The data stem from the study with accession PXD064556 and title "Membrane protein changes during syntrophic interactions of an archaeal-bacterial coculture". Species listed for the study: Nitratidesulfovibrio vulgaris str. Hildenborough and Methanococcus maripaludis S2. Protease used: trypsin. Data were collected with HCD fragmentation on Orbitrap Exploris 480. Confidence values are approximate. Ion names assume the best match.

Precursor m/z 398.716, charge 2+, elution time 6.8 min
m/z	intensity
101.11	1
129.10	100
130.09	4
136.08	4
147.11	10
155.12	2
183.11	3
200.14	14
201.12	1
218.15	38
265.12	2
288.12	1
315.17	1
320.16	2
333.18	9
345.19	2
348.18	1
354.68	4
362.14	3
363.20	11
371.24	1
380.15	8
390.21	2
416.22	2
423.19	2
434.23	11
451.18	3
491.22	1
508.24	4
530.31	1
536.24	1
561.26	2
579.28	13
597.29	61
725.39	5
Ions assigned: [(147.11, "y1"), (218.15, "y2"), (333.18, "y3"), (434.23, "y4"), (597.29, "y5"), (725.39, "y6"), (200.14, "b2"), (579.28, "b5"), (129.10, "y1-H2O"), (130.09, "y1-NH3"), (201.12, "y2-NH3"), (315.17, "y3-H2O"), (416.22, "y4-H2O"), (354.68, "y6-NH3^2"), (183.11, "b2-NH3"), (345.19, "b3-H2O"), (265.12, "internal-YT"), (288.12, "internal-TDA"), (362.14, "internal-YTD-H2O"), (380.15, "internal-YTD"), (451.18, "internal-YTDA"), (508.24, "internal-KYTD"), (101.11, "immonium K"), (136.08, "immonium Y")]
Proposed peptides:
  AKYTDAK: 99%
Share of listed intensity explained: 92%
Protein: Small ribosomal subunit protein uS4 (rpsD, Q72CF5)
Position in protein: 2-8
Neutral mass: 795.417 Da
Order not fixed by the main ion series: none